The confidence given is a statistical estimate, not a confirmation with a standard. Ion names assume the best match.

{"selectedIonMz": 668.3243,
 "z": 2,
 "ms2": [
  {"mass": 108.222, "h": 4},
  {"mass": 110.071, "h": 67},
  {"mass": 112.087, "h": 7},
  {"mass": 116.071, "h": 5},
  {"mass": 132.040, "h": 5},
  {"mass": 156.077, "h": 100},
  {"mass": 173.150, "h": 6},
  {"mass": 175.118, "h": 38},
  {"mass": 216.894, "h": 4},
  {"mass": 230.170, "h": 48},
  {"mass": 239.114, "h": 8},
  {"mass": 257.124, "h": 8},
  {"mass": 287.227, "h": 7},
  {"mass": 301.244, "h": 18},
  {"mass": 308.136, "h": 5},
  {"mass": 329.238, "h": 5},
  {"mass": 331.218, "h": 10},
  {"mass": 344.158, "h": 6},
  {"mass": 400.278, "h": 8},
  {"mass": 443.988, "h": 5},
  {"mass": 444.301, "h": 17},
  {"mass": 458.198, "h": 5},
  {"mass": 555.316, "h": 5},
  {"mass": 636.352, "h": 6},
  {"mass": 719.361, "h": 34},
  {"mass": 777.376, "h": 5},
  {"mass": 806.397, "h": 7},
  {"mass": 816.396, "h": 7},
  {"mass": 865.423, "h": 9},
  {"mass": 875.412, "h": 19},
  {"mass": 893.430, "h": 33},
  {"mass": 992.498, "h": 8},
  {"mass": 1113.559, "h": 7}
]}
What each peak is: y1 156.08 | imm(H) 110.07 | tag ion 230.17 | b4 719.36 | b6 893.43 | b6-H2O 875.41 | b2 444.30 | b1 331.22 | y2 257.12 | y2-H2O 239.11 | b7 992.50 | b5 806.40 | y3 344.16
Ranked matches:
* [TMT6plex]-TIC[Carbamidomethyl]DSSVSTH	near certain
Elemental formula: C51[13C]4H91N14[15N]O21S
Calculated mass: 1334.6339 Da
Precursor mass error: +0.1 ppm
Share of listed intensity explained: 69%
Neutral mass: 1334.634 Da
Order not fixed by the main ion series: C3-D4

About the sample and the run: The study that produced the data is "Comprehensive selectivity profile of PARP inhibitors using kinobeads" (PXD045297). This one is from Homo sapiens. Sample details: material: lysate mix of HEK293, K-562, HepG2 cells and placenta; method: kinobeads pull-down, TMT labelled. The protease used was trypsin.